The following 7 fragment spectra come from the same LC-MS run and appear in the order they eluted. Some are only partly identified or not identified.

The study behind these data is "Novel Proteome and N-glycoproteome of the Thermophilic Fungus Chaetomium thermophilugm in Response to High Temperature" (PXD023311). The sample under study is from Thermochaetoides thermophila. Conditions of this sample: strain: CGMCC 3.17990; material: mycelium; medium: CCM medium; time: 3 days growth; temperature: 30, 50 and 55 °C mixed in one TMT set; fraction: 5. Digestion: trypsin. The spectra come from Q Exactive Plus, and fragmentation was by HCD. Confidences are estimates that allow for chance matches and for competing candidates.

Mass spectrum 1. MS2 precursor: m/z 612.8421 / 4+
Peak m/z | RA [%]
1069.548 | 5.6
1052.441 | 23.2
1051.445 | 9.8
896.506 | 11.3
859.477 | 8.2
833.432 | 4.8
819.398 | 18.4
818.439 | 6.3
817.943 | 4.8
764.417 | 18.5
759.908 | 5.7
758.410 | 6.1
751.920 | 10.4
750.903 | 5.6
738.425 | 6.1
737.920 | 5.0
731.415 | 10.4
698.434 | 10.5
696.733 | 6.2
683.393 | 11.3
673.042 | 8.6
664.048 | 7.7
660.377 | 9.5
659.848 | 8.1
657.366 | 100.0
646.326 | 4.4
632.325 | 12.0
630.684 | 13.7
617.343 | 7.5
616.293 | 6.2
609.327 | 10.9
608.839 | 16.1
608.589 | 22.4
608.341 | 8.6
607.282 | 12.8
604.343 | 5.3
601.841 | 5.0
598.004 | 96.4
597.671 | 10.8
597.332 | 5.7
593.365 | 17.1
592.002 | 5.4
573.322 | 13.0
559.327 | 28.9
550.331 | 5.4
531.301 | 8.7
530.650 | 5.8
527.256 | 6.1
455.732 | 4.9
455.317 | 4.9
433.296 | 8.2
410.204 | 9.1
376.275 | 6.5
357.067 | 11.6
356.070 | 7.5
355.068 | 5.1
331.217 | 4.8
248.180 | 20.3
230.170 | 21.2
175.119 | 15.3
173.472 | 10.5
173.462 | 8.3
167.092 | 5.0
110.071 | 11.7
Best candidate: [TMT6plex]-TIDTAPK[TMT6plex]PIH[Carbamidomethyl]SDPQVASR
Reliability: low, 55%
Close rivals: [TMT6plex]-TIDTAPK[TMT6plex]PIHSD[Carbamidomethyl]PQVASR (very low, 15%); another sequence or form (very low, 30%)
The site of the modification is ambiguous.
Ions assigned (best match):
| m/z | ion |
|---|---|
| 110.071 | H immonium |
| 175.119 | y1 |
| 230.170 | intact tag |
| 331.217 | b1 |
| 455.317 | int PK[TMT6plex] |
| 527.256 | y9++ |
| 530.650 | b10+++ |
| 559.327 | b3 |
| 573.322 | y13+++ |
| 593.365 | b7++ |
| 598.004 | b12+++ |
| 607.282 | int PIH[Carbamidomethyl]SD |
| 608.341 | prec-H2O++++ |
| 608.589 | prec-NH3++++ |
| 608.839 | prec-NH3++++ isotope |
| 630.684 | y15+++ |
| 632.325 | y11++ |
| 657.366 | y6 |
| 660.377 | b4 |
| 673.042 | b14+++ |
| 698.434 | b9++ |
| 731.415 | b5 |
| 859.477 | y13++ |
| 896.506 | b12++ |

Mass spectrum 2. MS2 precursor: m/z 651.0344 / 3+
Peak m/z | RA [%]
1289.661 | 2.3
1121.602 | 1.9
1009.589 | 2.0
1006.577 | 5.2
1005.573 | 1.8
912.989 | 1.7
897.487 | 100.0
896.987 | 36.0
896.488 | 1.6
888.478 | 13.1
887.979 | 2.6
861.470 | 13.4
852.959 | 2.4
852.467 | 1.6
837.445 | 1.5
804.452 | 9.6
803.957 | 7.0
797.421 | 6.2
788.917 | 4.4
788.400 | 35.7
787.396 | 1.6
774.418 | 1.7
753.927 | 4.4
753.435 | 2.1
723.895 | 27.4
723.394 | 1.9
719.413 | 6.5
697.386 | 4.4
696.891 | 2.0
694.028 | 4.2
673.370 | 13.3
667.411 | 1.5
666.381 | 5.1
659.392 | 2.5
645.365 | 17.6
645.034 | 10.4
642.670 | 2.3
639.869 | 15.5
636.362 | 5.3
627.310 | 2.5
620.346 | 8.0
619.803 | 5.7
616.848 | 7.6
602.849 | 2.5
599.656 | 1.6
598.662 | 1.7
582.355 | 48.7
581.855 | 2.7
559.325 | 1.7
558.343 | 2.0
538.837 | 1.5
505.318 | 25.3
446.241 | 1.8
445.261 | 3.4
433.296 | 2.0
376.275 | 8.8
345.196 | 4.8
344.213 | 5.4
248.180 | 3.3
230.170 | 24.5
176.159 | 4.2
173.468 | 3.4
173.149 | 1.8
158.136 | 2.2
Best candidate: [TMT6plex]-NTLN[Deamidated]DSK[TMT6plex]VDEK[TMT6plex]
Reliability: fairly high, 85%
Close rivals: [TMT6plex]-N[Deamidated]TLNDSK[TMT6plex]VDEK[TMT6plex] (very low, 15%)
The site of the modification is ambiguous.
Ions assigned (best match):
| m/z | ion |
|---|---|
| 230.170 | intact tag |
| 344.213 | b1 |
| 376.275 | y1 |
| 445.261 | b2 |
| 505.318 | y2 |
| 538.837 | y5++ |
| 558.343 | b3 |
| 582.355 | y6++ |
| 616.848 | b7++ |
| 620.346 | y3 |
| 639.869 | y7++ |
| 645.034 | prec-H2O+++ |
| 645.365 | prec-NH3+++ |
| 659.392 | int DSK[TMT6plex]V |
| 666.381 | b8++ |
| 673.370 | b4 |
| 697.386 | y8++ |
| 719.413 | y4 |
| 723.895 | b9++ |
| 753.927 | y9++ |
| 788.400 | b5 |
| 804.452 | y10++ |

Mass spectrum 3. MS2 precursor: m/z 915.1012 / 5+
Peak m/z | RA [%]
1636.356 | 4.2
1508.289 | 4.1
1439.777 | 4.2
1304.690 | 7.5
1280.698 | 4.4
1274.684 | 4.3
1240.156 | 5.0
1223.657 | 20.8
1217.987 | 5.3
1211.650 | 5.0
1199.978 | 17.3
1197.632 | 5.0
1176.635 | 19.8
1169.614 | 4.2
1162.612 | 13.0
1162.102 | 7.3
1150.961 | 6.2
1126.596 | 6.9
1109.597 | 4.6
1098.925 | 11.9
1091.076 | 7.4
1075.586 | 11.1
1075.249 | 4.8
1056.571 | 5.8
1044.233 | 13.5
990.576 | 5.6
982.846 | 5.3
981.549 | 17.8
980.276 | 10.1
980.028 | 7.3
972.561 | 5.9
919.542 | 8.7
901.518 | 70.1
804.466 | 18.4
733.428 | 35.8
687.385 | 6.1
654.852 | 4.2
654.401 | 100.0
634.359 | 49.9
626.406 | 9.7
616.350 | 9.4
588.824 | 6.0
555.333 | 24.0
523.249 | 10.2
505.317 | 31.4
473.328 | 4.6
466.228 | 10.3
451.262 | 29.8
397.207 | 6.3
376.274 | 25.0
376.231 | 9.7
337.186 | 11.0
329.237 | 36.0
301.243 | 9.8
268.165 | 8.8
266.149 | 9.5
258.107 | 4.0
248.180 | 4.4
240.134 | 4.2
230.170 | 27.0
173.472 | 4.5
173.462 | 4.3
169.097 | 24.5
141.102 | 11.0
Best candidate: [TMT6plex]-VPEVPPAAEGVAEEK[TMT6plex]PAEQAGEEK[TMT6plex]PVEAAAPAVEEK[TMT6plex] picked at isotope +2
Reliability: high, 99%
Ions assigned:
| m/z | ion |
|---|---|
| 141.102 | int PA-CO |
| 169.097 | int PA |
| 230.170 | intact tag |
| 240.134 | int PAA |
| 258.107 | int EQ |
| 266.149 | int PPA |
| 268.165 | int PAV |
| 301.243 | a1 |
| 329.237 | b1 |
| 337.186 | int PPAA |
| 376.274 | y1 |
| 397.207 | int PVEA |
| 451.262 | y6++ |
| 466.228 | int PPAAE |
| 505.317 | y2 |
| 523.249 | int PPAAEG |
| 555.333 | b3 |
| 616.350 | y3-H2O |
| 626.406 | a4 |
| 634.359 | y3 |
| 654.401 | b4 |
| 687.385 | int AEEK[TMT6plex] |
| 733.428 | y4 |
| 804.466 | y5 |
| 901.518 | y6 |
| 919.542 | b7 |
| 972.561 | y7 |
| 981.549 | b15++ |
| 990.576 | b8 |
| 1044.233 | b24+++ |
| 1056.571 | y16++ |
| 1075.249 | y24+++ |
| 1075.586 | y24+++ isotope |
| 1098.925 | y25+++ |
| 1109.597 | b26+++ |
| 1150.961 | y27+++ |
| 1176.635 | b10 |
| 1199.978 | b29+++ |
| 1211.650 | y19-H2O++ |
| 1223.657 | b30+++ |
| 1304.690 | y21++ |

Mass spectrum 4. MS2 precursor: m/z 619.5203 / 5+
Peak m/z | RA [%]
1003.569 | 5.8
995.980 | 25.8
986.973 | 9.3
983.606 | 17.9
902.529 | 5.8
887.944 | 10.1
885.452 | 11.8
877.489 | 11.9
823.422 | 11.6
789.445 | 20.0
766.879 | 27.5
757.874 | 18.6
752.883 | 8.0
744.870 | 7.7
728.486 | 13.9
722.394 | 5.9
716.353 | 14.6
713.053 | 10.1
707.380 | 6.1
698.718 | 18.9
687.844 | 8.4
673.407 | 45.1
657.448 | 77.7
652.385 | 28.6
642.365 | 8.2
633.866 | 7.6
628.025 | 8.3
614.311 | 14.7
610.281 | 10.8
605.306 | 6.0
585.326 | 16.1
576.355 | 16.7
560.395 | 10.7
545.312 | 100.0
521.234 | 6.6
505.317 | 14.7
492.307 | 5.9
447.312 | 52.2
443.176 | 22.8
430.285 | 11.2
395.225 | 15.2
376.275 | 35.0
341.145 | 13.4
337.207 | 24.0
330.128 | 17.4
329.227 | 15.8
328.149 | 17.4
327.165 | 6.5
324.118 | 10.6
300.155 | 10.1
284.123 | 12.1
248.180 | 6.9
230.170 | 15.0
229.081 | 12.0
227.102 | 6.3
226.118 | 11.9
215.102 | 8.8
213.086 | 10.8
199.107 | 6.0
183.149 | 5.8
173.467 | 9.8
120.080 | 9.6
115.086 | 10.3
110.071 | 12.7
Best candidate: [TMT6plex]-DNIGERDPTFGTLETDVASTAPEAK[TMT6plex] picked at isotope +1
Reliability: high, 99%
Ions assigned:
| m/z | ion |
|---|---|
| 120.080 | F immonium |
| 230.170 | intact tag |
| 300.155 | int IGE |
| 337.207 | y4++ |
| 376.275 | y1 |
| 430.285 | y2-NH3 |
| 447.312 | y2 |
| 576.355 | y3 |
| 605.306 | b9-H2O++ |
| 614.311 | b9++ |
| 673.407 | y4 |
| 687.844 | b10++ |
| 716.353 | b11++ |
| 757.874 | b12-H2O++ |
| 766.879 | b12++ |
| 823.422 | b13++ |
| 887.944 | b14++ |
| 986.973 | b16-H2O++ |
| 995.980 | b16++ |
| 1003.569 | y8 |

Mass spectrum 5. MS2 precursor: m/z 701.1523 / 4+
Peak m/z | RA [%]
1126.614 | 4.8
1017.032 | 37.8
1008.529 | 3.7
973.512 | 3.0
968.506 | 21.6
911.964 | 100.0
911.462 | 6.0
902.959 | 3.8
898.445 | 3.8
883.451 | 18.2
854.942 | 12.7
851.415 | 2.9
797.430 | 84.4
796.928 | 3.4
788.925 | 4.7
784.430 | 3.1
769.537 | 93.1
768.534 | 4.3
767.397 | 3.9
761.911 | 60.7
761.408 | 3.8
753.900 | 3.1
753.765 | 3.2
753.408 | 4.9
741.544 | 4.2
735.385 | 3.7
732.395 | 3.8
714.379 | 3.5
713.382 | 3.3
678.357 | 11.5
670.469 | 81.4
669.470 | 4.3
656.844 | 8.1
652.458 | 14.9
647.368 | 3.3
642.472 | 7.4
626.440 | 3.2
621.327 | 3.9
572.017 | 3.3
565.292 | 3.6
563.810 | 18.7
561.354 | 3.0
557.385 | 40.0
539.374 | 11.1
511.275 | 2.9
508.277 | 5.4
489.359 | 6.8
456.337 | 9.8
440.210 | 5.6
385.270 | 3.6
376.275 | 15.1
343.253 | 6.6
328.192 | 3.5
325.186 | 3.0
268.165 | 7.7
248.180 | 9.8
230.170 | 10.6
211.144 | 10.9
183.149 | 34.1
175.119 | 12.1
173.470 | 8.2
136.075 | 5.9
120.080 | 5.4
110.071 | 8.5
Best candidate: [TMT6plex]-LITIVPIGGN[Deamidated]APLADK[TMT6plex]EEAQHR
Reliability: high, 99%
Ions assigned:
| m/z | ion |
|---|---|
| 110.071 | H immonium |
| 175.119 | y1 |
| 183.149 | int PI-CO |
| 211.144 | int PI |
| 230.170 | intact tag |
| 268.165 | int PIG |
| 325.186 | int PIGG |
| 343.253 | b1 |
| 440.210 | int PIGGN[Deamidated] |
| 456.337 | b2 |
| 508.277 | y11+++ |
| 511.275 | y4 |
| 539.374 | b3-H2O |
| 557.385 | b3 |
| 563.810 | y7++ |
| 621.327 | y8++ |
| 642.472 | a4 |
| 652.458 | b4-H2O |
| 656.844 | y9++ |
| 670.469 | b4 |
| 678.357 | y17+++ |
| 713.382 | y10++ |
| 741.544 | a5 |
| 761.911 | y11++ |
| 769.537 | b5 |
| 797.430 | y12++ |
| 854.942 | y13++ |
| 883.451 | y14++ |
| 902.959 | y15-H2O++ |
| 911.964 | y15++ |
| 968.506 | y16++ |
| 1017.032 | y17++ |
| 1126.614 | y7 |

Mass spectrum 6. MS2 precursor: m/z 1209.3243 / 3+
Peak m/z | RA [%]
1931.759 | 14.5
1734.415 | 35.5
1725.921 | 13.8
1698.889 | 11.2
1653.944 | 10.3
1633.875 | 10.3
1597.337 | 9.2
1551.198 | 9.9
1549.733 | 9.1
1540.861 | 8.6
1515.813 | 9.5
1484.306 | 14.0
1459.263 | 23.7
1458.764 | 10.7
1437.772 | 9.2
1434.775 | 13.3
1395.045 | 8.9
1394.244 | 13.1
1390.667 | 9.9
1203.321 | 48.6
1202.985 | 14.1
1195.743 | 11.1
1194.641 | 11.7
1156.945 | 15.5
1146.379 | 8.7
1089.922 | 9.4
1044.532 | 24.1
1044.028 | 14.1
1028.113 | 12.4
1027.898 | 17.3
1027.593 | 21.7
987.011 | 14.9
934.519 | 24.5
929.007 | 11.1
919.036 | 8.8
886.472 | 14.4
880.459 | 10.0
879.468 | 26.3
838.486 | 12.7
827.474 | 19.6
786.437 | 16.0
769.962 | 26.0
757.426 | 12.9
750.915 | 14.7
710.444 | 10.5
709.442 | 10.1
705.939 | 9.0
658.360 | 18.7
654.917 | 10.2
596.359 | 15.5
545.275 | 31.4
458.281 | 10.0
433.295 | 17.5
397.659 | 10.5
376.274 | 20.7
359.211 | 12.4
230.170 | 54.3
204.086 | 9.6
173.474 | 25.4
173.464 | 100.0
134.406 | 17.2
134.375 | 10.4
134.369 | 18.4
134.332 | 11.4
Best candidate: [TMT6plex]-EADIVEK[TMT6plex]EQAADVDDETLK[TMT6plex]ELYGK[TMT6plex] picked at isotope +1
Reliability: high, 99%
Ions assigned:
| m/z | ion |
|---|---|
| 230.170 | intact tag |
| 359.211 | b1 |
| 376.274 | y1 |
| 433.295 | y2 |
| 545.275 | b3 |
| 596.359 | y3 |
| 654.917 | y7++ |
| 658.360 | b4 |
| 709.442 | y4 |
| 710.444 | y4 isotope |
| 750.915 | b9++ |
| 757.426 | b5 |
| 769.962 | y9++ |
| 786.437 | b10++ |
| 827.474 | y10++ |
| 838.486 | y5 |
| 879.468 | b12++ |
| 886.472 | b6 |
| 929.007 | b13++ |
| 934.519 | y12++ |
| 1044.028 | b15++ |
| 1044.532 | b15++ isotope |
| 1195.743 | y6 |
| 1202.985 | prec-H2O+++ |
| 1203.321 | prec-NH3+++ |
| 1394.244 | b19++ |
| 1434.775 | y19++ |
| 1458.764 | b20++ |
| 1459.263 | b20++ isotope |
| 1484.306 | y20++ |
| 1540.861 | y21++ |
| 1633.875 | y23++ |
| 1653.944 | y10 |

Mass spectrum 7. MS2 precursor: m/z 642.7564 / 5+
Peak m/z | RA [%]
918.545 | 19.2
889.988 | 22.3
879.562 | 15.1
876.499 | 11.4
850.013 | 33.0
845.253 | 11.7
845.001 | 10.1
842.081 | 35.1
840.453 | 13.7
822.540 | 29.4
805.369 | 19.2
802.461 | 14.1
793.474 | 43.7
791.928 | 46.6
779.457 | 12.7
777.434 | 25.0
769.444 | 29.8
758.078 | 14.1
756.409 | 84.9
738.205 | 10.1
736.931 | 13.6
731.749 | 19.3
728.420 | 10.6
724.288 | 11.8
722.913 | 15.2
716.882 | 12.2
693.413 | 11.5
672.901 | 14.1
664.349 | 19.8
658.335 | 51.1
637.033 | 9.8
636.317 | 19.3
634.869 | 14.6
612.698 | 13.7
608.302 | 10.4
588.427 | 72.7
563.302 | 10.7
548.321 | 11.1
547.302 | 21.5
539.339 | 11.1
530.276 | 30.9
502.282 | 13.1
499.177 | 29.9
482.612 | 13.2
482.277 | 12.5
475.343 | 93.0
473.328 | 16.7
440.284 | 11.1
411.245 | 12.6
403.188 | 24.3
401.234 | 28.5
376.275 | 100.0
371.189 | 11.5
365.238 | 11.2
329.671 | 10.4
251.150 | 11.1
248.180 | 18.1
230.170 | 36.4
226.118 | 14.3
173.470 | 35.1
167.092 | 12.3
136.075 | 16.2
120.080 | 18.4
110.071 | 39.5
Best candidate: [TMT6plex]-GNEQM[Oxidation]VLDELHLLQTLNHPH[Carbamidomethyl]IVK[TMT6plex]
Reliability: medium, 65%
Close rivals: [TMT6plex]-GNEQM[Oxidation]VLDELHLLQTLNH[Carbamidomethyl]PHIVK[TMT6plex] (very low, 10%); another sequence or form (very low, 25%)
The site of the modification is ambiguous.
Ions assigned (best match):
| m/z | ion |
|---|---|
| 110.071 | H immonium |
| 230.170 | intact tag |
| 251.150 | int LH |
| 376.275 | y1 |
| 401.234 | b2 |
| 440.284 | y5++ |
| 475.343 | y2 |
| 502.282 | a3 |
| 530.276 | b3 |
| 588.427 | y3 |
| 612.698 | y13+++ |
| 658.335 | b4 |
| 672.901 | y9++ |
| 693.413 | y15+++ |
| 728.420 | y10-NH3++ |
| 731.749 | y16+++ |
| 736.931 | y10++ |
| 769.444 | y17+++ |
| 793.474 | y11++ |
| 802.461 | y18+++ |
| 805.369 | b5 |
| 850.013 | y12++ |
| 879.562 | y5 |
| 918.545 | y13++ |